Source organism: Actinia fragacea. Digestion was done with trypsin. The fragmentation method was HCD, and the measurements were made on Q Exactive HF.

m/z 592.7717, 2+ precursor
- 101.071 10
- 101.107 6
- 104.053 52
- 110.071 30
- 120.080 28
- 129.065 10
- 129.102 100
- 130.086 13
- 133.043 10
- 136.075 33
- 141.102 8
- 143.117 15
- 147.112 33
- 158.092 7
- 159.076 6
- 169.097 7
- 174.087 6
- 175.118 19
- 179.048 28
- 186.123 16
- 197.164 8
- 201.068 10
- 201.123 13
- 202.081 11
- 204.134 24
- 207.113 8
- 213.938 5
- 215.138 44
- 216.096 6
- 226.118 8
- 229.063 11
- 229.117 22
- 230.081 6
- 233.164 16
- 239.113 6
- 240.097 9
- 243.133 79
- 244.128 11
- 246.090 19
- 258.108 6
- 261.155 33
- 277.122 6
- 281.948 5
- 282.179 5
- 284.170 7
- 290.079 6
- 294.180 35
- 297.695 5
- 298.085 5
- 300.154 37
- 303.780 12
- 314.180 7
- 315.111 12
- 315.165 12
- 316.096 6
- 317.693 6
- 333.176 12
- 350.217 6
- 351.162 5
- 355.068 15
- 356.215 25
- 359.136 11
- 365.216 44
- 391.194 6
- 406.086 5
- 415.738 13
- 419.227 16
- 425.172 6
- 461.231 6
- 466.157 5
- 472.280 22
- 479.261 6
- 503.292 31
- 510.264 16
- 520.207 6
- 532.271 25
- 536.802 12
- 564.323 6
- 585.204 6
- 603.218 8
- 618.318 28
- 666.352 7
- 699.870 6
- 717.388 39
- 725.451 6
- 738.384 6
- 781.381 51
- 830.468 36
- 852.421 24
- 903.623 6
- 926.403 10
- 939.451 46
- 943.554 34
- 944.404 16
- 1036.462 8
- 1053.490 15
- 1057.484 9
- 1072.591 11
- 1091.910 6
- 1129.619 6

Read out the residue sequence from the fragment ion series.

Precursor record: m/z 592.7717 | charge 2+ | neutral mass 1183.529 Da.

From the C-terminus, the y series, with water plus one proton (19.018) as its origin:
y1 175.118: +156.100 = R
y ion 503.292: +328.174 = a gap that this step does not resolve
y ion 618.318: +115.026 = D
y ion 781.381: +163.063 = Y
y ion 852.421: +71.040 = A
y ion 939.451: +87.030 = S
y ion 1053.490: +114.039 = N
Final y -> MH+: 131.05 = M

Partial sequence: MNSAYD[gap 328.174]R.

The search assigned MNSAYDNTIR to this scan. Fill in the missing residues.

Gap 328.174 -> NTI (328.175)
Peptide mass: 1183.529 Da (calculated).

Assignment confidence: 99%
What each peak is: 104.053: imm(M), 781.381: y6, 939.451: y8, 136.075: imm(Y), 503.292: y4, 618.318: y5, 852.421: y7, 246.090: b2, 175.118: y1, 1053.490: y9, 315.111: b3-18, 229.063: b2-17, 1036.462: y9-17, 158.092: y1-17, 391.194: y6^2, 316.096: b3-17